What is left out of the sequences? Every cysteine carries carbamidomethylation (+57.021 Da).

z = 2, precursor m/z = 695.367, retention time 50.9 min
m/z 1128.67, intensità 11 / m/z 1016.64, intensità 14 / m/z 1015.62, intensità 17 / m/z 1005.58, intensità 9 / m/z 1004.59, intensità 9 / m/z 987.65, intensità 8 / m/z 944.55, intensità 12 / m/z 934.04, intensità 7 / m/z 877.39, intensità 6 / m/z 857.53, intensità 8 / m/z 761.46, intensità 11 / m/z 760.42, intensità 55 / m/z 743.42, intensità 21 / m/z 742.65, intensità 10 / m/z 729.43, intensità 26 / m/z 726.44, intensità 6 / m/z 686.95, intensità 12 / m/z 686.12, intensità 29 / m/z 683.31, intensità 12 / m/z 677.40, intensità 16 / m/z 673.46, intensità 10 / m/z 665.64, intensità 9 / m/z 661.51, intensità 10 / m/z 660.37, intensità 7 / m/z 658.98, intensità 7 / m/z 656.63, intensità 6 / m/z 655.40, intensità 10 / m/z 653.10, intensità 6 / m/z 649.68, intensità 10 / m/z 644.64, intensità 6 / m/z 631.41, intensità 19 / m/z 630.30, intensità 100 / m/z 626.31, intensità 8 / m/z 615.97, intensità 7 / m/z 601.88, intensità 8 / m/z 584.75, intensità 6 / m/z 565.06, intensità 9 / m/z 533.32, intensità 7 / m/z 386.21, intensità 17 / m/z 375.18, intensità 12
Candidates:
#1 NFLASQVPFPNR, almost certain, 99%
Modified residues: none | Molecular formula: C64H96N18O17 | Theoretical neutral mass: 1388.7201 Da | Matched intensity: 59% | Backbone bonds with an ion: 6 of 11 | Observed mass: 1388.719 Da | Order not shown by the fragments: N1-F2, S5-Q6, P8-F9, P10-R12
Interpreted peaks: 375.18 b3, 386.21 y3, 565.06 y10++, 630.30 y5, 631.41 y5 isotope, 661.51 b6, 729.43 y6, 743.42 b7-NH3, 760.42 b7, 761.46 b7 isotope, 944.55 y8, 987.65 b9-NH3, 1004.59 b9, 1015.62 y9, 1128.67 y10

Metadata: Species sampled: Canis lupus familiaris. The protein sample was treated with trypsin for digestion. The spectra come from LTQ Orbitrap Elite, and fragmentation was by CID. The fragment scans are low resolution (about ±0.5 m/z).